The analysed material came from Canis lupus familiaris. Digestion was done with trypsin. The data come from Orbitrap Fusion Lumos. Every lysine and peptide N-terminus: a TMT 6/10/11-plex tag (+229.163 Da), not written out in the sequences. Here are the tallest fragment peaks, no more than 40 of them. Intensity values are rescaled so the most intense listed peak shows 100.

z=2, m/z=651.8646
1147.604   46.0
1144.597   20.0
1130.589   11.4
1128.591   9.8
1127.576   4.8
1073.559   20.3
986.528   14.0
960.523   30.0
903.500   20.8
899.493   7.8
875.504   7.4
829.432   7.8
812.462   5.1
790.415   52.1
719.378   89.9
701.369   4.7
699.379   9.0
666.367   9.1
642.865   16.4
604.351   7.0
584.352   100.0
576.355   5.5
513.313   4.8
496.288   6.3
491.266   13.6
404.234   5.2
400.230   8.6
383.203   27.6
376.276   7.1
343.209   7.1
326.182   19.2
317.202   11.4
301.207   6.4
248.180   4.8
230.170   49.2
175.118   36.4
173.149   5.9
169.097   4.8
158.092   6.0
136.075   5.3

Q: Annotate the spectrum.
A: 175.118 = y1 | 343.209 = y3 | 400.230 = y4 | 513.313 = y5 | 584.352 = y6 | 699.379 = y7 | 812.462 = y8 | 899.493 = y9 | 986.528 = y10 | 317.202 = b1 | 404.234 = b2 | 491.266 = b3 | 604.351 = b4 | 719.378 = b5 | 790.415 = b6 | 903.500 = b7 | 960.523 = b8 | 158.092 = y1-NH3 | 326.182 = y3-NH3 | 383.203 = y4-NH3 | 496.288 = y5-NH3 | 701.369 = b5-H2O | 576.355 = a4 | 875.504 = a7 | 642.865 = precursor-H2O 2+ | 169.097 = PA internal | 230.170 = whole tag

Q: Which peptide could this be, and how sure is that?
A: SSSLDALGPAR (99%)

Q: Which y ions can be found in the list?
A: y1, y3, y4, y5, y6, y7, y8, y9 and y10.

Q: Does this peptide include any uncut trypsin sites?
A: Zero missed sites.

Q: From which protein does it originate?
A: DUF4706 domain-containing protein (C4H1orf198, A0A8I3MIW3), residues 565 to 575; number of other genes with the same peptide: 3.

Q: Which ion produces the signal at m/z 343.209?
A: The ion at m/z 343.209 is y3, corresponding to the last 3 residues (PAR), charge 1+.